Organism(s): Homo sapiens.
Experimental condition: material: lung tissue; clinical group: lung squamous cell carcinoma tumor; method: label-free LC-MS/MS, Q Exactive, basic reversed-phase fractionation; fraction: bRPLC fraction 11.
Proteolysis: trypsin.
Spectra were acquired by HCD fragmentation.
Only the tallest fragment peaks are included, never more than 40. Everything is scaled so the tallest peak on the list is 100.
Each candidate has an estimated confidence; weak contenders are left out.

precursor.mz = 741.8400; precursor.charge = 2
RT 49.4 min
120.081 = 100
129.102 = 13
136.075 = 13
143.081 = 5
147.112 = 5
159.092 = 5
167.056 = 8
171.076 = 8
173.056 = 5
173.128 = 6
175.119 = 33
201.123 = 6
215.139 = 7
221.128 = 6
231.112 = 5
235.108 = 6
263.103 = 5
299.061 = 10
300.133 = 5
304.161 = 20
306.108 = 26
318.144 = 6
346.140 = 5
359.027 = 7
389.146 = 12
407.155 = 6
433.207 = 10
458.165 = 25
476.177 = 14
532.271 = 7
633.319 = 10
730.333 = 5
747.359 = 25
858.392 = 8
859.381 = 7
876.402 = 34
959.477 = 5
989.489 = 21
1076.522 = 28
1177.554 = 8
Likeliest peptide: [Carbamyl]-DFTSLENTVEER, 0.99
Elemental formula: C61H95N17O26
Calculated monoisotopic mass: 1481.6634 Da
Organism: Homo sapiens
Peak identities:
imm(F)	120.081
int SL-CO	173.128
y1	175.119
int SL	201.123
y2	304.161
b2	306.108
b3-H2O	389.146
b3	407.155
y3	433.207
b4-H2O	476.177
y4	532.271
y5	633.319
y6-NH3	730.333
y6	747.359
y7-H2O	858.392
y7-NH3	859.381
y7	876.402
y8	989.489
y9	1076.522